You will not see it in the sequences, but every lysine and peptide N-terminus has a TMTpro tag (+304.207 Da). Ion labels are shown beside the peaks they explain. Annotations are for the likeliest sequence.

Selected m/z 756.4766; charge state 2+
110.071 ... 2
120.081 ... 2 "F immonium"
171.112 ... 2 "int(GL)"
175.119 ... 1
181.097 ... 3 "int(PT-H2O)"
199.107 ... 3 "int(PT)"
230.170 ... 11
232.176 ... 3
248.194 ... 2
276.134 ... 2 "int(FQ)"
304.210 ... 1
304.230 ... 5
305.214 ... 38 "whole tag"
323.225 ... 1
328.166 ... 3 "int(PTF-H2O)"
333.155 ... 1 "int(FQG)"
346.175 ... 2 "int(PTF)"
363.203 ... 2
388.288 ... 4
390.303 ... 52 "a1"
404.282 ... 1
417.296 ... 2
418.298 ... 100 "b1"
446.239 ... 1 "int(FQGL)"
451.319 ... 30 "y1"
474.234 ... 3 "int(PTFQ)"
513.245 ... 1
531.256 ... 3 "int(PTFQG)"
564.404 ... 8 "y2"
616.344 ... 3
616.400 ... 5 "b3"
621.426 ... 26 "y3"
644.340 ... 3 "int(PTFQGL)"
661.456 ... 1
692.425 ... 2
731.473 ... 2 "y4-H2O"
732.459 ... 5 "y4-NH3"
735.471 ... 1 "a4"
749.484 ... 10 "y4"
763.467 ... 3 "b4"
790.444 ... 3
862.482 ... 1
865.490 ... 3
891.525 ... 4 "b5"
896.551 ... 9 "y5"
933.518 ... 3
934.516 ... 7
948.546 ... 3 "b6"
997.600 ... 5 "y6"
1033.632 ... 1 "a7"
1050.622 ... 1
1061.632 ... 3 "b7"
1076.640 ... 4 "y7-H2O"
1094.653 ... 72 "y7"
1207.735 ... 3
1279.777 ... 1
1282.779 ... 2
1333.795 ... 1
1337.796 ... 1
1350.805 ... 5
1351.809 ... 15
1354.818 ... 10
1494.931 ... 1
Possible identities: {"IPTFQGLK": "99%"}
Formula: C59[13C]14H120N12[15N]4O17
Monoisotopic mass: 1510.9368 Da
Mass error: +1.2 ppm
Matched intensity: 80%
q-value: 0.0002
Taxon: Mus musculus
Neutral mass: 1510.939 Da

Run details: Sampled organism(s): Mus musculus. The sample: strain: C57BL/6J; genotype: wild type; mixed in run: ages 6, 15, 24 and 30 months. Digest: trypsin. Note that the instrument was Orbitrap Fusion Lumos.